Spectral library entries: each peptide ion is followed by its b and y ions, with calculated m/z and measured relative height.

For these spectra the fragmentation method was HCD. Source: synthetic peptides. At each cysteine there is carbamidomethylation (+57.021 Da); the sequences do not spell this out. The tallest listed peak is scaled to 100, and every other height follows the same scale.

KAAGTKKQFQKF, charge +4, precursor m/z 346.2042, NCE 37
166.0863,89 = y1
200.1394,11 = b2
271.1765,12 = b3
279.1739,3 = b6 2+
285.1577,7 = y4 2+
294.1812,100 = y2
320.8590,2 = b9 3+
328.1979,14 = b4
343.2214,3 = b7 2+
371.2135,2 = y9 3+
407.2507,3 = b8 2+
413.2345,6 = y6 2+
422.2398,14 = y3
429.2456,7 = b5
477.2820,5 = y7 2+
527.8058,2 = y8 2+
556.3166,6 = y9 2+
557.3406,11 = b6
569.3082,9 = y4
697.3668,4 = y5
825.4617,9 = y6

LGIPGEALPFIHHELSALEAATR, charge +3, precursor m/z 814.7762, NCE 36
171.1128,7 = b2
175.1190,11 = y1
284.1969,5 = b3
347.2037,2 = y3
381.2496,2 = b4
418.2408,17 = y4
547.2834,8 = y5
599.3148,22 = y11 2+
660.3675,6 = y6
667.8442,31 = y12 2+
724.3862,6 = y13 2+
731.4046,9 = y7
797.9205,7 = y14 2+
818.4366,26 = y8
846.4468,100 = y15 2+
902.9888,12 = y16 2+
931.5208,34 = y9
938.5074,15 = y17 2+
1003.0287,7 = y18 2+
1031.5394,26 = y19 2+
1060.5634,49 = y10
1080.0658,26 = y20 2+
1197.6222,62 = y11
1334.6812,36 = y12
1447.7653,6 = y13
1594.8336,4 = y14
1691.8864,17 = y15

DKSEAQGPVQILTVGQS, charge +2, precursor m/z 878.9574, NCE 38
106.0499,15 = y1
234.1084,41 = y2
244.1292,38 = b2
291.1299,43 = y3
331.1612,19 = b3
390.1983,17 = y4
407.1905,14 = b8 2+
456.7247,19 = b9 2+
460.2038,25 = b4
491.2460,9 = y5
520.7540,37 = b10 2+
531.2409,29 = b5
577.2960,17 = b11 2+
659.2995,53 = b6
684.3619,7 = b13 2+
716.3210,53 = b7
813.3737,8 = b8
912.4421,61 = b9
1040.5007,100 = b10
1153.5848,39 = b11
1266.6688,6 = b12